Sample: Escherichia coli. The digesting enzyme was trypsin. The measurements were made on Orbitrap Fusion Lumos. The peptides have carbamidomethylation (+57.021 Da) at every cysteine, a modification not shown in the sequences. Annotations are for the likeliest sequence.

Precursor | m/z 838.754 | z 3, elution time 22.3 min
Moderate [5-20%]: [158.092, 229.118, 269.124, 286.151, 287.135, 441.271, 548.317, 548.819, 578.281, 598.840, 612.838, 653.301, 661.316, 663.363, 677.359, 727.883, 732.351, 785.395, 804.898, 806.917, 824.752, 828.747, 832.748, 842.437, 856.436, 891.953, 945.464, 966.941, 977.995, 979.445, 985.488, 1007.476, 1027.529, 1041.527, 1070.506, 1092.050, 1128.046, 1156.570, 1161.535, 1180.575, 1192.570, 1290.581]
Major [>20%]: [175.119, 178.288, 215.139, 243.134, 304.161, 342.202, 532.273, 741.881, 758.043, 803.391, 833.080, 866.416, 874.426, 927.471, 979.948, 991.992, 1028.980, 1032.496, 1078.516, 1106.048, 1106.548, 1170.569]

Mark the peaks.
158.092 [y(1)-NH3], 175.119 [y(1)], 215.139 [a(2)], 229.118 [internal EV], 243.134 [b(2)], 286.151 [y(2)-H2O], 287.135 [y(2)-NH3], 304.161 [y(2)], 342.202 [b(3)], 441.271 [b(4)], 532.273 [y(4)], 548.317 [b(9)(2+)], 548.819 [b(9)(2+) M+1], 612.838 [b(10)(2+)], 661.316 [y(5)], 677.359 [b(11)(2+)], 732.351 [y(6)], 741.881 [b(12)(2+)], 758.043 [y(20)(3+)], 785.395 [b(13)(2+)], 803.391 [y(7)], 832.748 [precursor-H2O(3+)], 833.080 [precursor-NH3(3+)], 856.436 [b(15)(2+)], 866.416 [y(15)(2+)], 874.426 [y(8)], 891.953 [b(16)(2+)], 927.471 [b(17)(2+)], 945.464 [y(9)], 979.445 [y(17)-NH3(2+)], 979.948 [y(17)-NH3(2+) M+1], 991.992 [b(18)(2+)], 1028.980 [y(18)-NH3(2+)], 1032.496 [y(10)], 1041.527 [b(19)(2+)], 1078.516 [y(19)-NH3(2+)], 1106.048 [b(20)(2+)], 1106.548 [b(20)(2+) M+1], 1128.046 [y(20)-NH3(2+)], 1161.535 [y(11)], 1170.569 [b(21)(2+)], 1192.570 [y(21)-NH3(2+)], 1290.581 [y(12)]

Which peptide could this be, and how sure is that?
LEVVVNERREEESAAAAEVEER, secure, 99%